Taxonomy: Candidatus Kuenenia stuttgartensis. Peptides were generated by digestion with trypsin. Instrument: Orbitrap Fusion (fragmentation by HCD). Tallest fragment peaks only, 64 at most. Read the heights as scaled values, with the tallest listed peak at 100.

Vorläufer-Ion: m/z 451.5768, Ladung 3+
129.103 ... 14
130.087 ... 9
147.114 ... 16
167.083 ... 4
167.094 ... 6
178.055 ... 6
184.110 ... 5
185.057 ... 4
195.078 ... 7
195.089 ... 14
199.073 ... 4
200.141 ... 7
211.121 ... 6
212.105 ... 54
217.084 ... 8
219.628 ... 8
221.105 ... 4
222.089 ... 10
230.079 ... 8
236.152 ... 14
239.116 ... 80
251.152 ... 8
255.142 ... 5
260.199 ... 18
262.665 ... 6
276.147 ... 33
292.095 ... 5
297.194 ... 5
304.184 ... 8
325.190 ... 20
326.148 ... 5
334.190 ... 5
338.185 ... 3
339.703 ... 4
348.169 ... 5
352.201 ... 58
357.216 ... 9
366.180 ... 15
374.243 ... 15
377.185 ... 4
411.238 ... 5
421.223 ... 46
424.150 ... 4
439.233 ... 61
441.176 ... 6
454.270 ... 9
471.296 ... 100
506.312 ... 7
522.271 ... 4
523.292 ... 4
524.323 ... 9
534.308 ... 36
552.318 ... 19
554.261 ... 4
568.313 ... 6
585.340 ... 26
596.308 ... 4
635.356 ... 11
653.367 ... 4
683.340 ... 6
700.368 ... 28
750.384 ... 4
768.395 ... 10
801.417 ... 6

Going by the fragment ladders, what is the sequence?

In neutral form, the 3+ precursor at m/z 451.5768 has a mass of 1351.709 Da.

y series, read from the C-terminus, starting from water plus a proton (19.018):
y1 147.114: +128.096 = K
y2 260.199: +113.085 = L/I
y3 374.243: +114.044 = N
y4 471.296: +97.053 = P
y5 585.340: +114.044 = N
y6 700.368: +115.028 = D
y7 801.417: +101.049 = T
MH+ - last y ion: 551.30 = an unassigned stretch

The b ladder begins at 1.007 (a proton) and is read from the N-terminus:
b2 239.116: +238.109 = tentatively H + T, order unknown
b3 352.201: +113.085 = L/I
b4 439.233: +87.032 = S
b5 552.318: +113.085 = L/I
b6 653.367: +101.049 = T
b7 768.395: +115.028 = D

What the steps support is [gap 238.109]LSLTDNPNLK; they leave the rest open. L = Leu or Ile.

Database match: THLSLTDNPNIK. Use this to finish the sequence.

The gap of 238.109 is TH, calculated 238.107.
Peptide mass: 1351.710 Da (calculated).

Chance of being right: 0.99
Ions assigned: {"y1-H2O+": 129.103, "y1-NH3+": 130.087, "y1+": 147.114, "internal NP-CO": 184.110, "internal TD-H2O": 199.073, "a2+": 211.121, "internal NP": 212.105, "internal TD": 217.084, "b2-H2O+": 221.105, "internal DN": 230.079, "y4++": 236.152, "b2+": 239.116, "internal HL": 251.152, "y2+": 260.199, "internal PNI": 325.190, "internal NPN": 326.148, "b3-H2O+": 334.190, "internal HLS": 338.185, "b3+": 352.201, "y3-NH3+": 357.216, "y3+": 374.243, "a4+": 411.238, "b4-H2O+": 421.223, "b4+": 439.233, "internal DNPN": 441.176, "y4-NH3+": 454.270, "y4+": 471.296, "a5+": 524.323, "b5-H2O+": 534.308, "b5+": 552.318, "y5-NH3+": 568.313, "y5+": 585.340, "b6-H2O+": 635.356, "b6+": 653.367, "y6-NH3+": 683.340, "y6+": 700.368, "b7-H2O+": 750.384, "b7+": 768.395, "y7+": 801.417}